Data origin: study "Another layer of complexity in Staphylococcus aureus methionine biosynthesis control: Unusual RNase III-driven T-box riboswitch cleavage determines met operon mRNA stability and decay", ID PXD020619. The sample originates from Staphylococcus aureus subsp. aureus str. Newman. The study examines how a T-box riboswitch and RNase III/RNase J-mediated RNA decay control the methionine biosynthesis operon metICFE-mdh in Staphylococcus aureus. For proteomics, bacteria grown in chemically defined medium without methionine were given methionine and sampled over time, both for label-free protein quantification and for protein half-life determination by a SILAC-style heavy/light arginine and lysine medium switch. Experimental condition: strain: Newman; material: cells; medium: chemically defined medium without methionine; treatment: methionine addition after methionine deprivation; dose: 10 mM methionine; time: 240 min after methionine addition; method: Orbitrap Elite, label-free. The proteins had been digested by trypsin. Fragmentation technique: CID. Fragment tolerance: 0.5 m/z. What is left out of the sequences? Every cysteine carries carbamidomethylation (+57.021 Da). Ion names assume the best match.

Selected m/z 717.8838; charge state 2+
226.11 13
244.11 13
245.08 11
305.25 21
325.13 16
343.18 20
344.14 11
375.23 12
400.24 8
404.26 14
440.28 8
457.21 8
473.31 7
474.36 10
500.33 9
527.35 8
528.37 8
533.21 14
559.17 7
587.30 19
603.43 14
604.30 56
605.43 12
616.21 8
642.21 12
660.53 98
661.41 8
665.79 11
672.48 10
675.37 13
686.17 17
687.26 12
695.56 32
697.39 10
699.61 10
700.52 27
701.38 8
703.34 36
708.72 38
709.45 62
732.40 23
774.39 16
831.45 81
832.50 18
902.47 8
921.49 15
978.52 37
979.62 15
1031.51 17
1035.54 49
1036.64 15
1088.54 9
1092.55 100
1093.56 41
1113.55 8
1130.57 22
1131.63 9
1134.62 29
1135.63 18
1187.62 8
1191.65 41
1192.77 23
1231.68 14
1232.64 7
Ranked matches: no confident match
Precursor neutral mass: 1433.753 Da